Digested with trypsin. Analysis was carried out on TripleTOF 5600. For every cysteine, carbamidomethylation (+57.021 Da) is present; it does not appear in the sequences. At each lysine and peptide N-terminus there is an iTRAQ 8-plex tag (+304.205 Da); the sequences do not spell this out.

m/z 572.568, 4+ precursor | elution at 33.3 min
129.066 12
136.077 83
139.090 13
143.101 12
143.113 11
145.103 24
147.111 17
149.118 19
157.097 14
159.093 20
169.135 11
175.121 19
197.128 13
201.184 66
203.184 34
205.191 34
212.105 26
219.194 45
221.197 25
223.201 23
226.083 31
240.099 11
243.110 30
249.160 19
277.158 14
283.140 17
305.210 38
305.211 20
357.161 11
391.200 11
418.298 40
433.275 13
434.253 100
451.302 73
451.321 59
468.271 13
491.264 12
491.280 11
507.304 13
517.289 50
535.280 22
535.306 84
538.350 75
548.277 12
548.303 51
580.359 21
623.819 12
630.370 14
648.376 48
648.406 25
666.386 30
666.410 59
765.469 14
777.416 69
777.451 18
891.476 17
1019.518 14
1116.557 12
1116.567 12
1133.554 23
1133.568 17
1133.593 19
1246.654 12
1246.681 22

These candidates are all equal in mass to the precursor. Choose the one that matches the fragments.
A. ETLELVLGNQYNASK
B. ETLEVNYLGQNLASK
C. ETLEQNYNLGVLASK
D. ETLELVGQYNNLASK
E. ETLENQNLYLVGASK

The answer is E. Matches among the b and y ions: 6 for A, 6 for B, 7 for C, 6 for D and 12 for E.

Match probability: 90%
Peak assignments: internal GA (129.066), imm(Y) (136.077), internal VG (157.097), whole tag (305.211), b1 (434.253), y1 (451.321), a2 (507.304), b2-H2O (517.289), b2 (535.306), y2 (538.350), b3-H2O (630.370), b3 (648.376), y4-H2O (648.406), y4 (666.410), y5 (765.469), b4 (777.416), b5 (891.476), b6 (1019.518), b7-NH3 (1116.557), b7 (1133.568), b8 (1246.654)